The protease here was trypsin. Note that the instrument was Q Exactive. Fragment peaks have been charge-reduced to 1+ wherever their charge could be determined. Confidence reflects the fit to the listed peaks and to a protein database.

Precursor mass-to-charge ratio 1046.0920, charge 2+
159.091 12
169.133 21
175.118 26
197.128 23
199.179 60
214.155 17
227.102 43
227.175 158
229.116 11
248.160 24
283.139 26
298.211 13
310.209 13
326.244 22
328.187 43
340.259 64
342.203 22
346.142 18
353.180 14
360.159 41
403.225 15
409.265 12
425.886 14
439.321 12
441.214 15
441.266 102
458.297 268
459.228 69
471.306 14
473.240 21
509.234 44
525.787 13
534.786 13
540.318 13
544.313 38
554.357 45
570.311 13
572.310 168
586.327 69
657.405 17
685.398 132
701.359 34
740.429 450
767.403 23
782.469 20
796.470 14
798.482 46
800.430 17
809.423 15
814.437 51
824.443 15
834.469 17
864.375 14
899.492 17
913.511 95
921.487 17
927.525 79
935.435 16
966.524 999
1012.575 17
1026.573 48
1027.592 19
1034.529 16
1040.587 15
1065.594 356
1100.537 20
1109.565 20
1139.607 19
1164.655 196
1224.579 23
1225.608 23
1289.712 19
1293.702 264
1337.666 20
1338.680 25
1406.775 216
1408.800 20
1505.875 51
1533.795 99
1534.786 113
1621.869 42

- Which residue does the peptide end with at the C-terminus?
  K (lysine).

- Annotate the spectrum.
  248.160 (y2); 458.297 (y4); 740.429 (y7); 966.524 (y9); 1065.594 (y10); 1164.655 (y11); 1293.702 (y12); 1406.775 (y13); 1505.875 (y14); 227.175 (b2); 340.259 (b3); 471.306 (b4); 586.327 (b5); 685.398 (b6); 798.482 (b7); 927.525 (b8); 441.266 (y4-NH3); 199.179 (a2); 169.133 (internal-VP-CO); 197.128 (internal-VP); 227.102 (internal-PE); 229.116 (internal-EV); 283.139 (internal-PGQ); 328.187 (internal-DVI); 342.203 (internal-VIE); 346.142 (internal-MDV); 360.159 (internal-IMD); 459.228 (internal-IMDV); 473.240 (internal-LIMD); 509.234 (internal-PEPGQ)

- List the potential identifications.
  ILIMDVIEVVPEPGQPLTK 99%

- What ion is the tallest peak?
  m/z 966.524 = y9; the last 9 residues (PEPGQPLTK), charge 1+.

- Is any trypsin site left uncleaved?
  It has none.